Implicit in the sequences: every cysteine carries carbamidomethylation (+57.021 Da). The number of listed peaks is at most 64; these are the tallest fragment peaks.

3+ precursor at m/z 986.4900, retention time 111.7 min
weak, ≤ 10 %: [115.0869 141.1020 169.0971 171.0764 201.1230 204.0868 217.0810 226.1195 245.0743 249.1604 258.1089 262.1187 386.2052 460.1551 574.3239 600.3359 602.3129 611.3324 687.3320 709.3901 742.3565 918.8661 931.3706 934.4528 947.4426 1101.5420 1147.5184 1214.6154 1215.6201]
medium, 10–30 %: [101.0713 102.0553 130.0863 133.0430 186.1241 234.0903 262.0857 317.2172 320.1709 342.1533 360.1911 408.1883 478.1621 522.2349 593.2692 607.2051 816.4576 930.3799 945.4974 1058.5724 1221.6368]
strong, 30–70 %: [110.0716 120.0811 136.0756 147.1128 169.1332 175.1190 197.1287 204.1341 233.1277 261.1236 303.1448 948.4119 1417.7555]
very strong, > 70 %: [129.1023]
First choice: CTTDENKVPYFNAPVYLENKEQIGK
Est. probability: 0.90
Modified residues: only the fixed ones
Explained intensity: 75%
Cleavages seen: 13 of 24
Protein: H/ACA ribonucleoprotein complex subunit 1 (GAR1, Q9NY12)
Residues: 88-112
Organism: Homo sapiens
Precursor neutral mass: 2956.448 Da
Order taken from the database: C1-T2, T3-D4, N6-V8, P9-A13, P14-V15, N19-K20, E21-Q22
Peaks accounted for: 147.1128 (y1), 204.1341 (y2), 317.2172 (y3), 574.3239 (y5), 816.4576 (y7), 945.4974 (y8), 1058.5724 (y9), 1221.6368 (y10), 611.3324 (y10++), 1417.7555 (y12), 709.3901 (y12++), 262.0857 (b2), 478.1621 (b4), 607.2051 (b5), 948.4119 (b8), 129.1023 (y1-H2O), 130.0863 (y1-NH3), 186.1241 (y2-H2O), 602.3129 (y10-H2O++), 460.1551 (b4-H2O), 931.3706 (b8-NH3), 133.0430 (a1), 234.0903 (a2), 141.1020 (int. AP-CO), 169.0971 (int. AP), 169.1332 (int. VP-CO), 197.1287 (int. VP), 217.0810 (int. TD), 233.1277 (int. PY-CO), 258.1089 (int. EQ), 261.1236 (int. PY), 262.1187 (int. FN), 360.1911 (int. VPY), 386.2052 (int. KEQ), 522.2349 (int. PYFN), 593.2692 (int. PYFNA), 101.0713 (immonium Q), 102.0553 (immonium E), 120.0811 (immonium F), 136.0756 (immonium Y)

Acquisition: Biological source: Homo sapiens. The sample: material: peripheral blood mononuclear cells; treatment: untreated control; extract: nuclear proteins; method: Q Exactive LC-MS/MS. Digest: trypsin. Peptide fragmentation: HCD.